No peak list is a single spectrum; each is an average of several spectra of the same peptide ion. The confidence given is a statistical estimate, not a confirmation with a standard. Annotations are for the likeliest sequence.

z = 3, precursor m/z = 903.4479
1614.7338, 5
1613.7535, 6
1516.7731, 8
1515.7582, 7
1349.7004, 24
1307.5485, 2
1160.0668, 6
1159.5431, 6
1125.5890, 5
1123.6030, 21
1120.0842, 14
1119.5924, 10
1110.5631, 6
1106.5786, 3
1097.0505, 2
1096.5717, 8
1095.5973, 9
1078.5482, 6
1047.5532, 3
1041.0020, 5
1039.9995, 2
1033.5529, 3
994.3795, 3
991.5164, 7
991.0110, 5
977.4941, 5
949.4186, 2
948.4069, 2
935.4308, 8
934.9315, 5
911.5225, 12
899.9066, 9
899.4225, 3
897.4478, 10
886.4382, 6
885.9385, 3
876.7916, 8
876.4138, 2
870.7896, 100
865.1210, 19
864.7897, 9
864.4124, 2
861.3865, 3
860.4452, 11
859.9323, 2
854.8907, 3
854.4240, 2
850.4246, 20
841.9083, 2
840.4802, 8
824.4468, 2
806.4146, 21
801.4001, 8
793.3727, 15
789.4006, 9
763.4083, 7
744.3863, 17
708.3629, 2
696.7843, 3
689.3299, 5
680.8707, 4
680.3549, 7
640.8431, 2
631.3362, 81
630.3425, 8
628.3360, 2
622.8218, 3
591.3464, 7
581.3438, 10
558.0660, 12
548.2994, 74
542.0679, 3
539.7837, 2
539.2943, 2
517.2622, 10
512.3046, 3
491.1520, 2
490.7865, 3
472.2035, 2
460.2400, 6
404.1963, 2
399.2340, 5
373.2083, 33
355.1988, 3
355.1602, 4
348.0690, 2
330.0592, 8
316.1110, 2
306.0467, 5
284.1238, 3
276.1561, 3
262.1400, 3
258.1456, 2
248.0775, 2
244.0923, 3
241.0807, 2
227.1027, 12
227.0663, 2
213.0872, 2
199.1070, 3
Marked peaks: y2 276.1561; y3 373.2083; y4 460.2400; y5 517.2622; y6 630.3425; y8 840.4802; y9 911.5225; y11 1123.6030; y13 1349.7004; y15 1613.7535; y19(2+) 1041.0020; b3 399.2340; b5 628.3360; b8(2+) 490.7865; b9 1095.5973; b9(2+) 548.2994; b13(2+) 793.3727; b14(2+) 841.9083; b15(2+) 899.4225; b16(2+) 934.9315; b18(2+) 1039.9995; y2-H2O 258.1456; y3-H2O 355.1988; y11-NH3 1106.5786; y15-H3PO4 1515.7582; b6-NH3 708.3629; b9-H2O(2+) 539.2943; b9-NH3(2+) 539.7837; b11-H3PO4(2+) 631.3362; b13-H3PO4(2+) 744.3863; b15-H3PO4(2+) 850.4246; b16-H3PO4(2+) 885.9385; b18-H3PO4(2+) 991.0110; b19-H3PO4(2+) 1047.5532; b21-H3PO4(2+) 1119.5924; b21-NH3(2+) 1160.0668; precursor-H3PO4(3+) 870.7896; precursor-H2O(3+) 897.4478; internal-TP 199.1070; internal-DP 213.0872; internal-PE 227.1027; internal-PDA 284.1238; internal-PS[Phospho]PE 491.1520; b16-H3PO4(2+) isotope 886.4382; b16(2+) isotope 935.4308; b18-H3PO4(2+) isotope 991.5164; b21-H3PO4(2+) isotope 1120.0842; y15-H3PO4 isotope 1516.7731; y15 isotope 1614.7338
Proposed peptide: RLEQTPVRDPS[Phospho]PEPDAPLLGSPEK (0.99)
Theoretical neutral mass: 2707.3218 Da
Backbone bonds with an ion: 14 of 23
Species: Mus musculus
Order taken from the database: R1-E3, Q4-T5, P6-R8, P10-S11, P12-E13, P17-L18, E23-K24

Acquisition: Organism(s): Mus musculus. Fragmentation technique: HCD.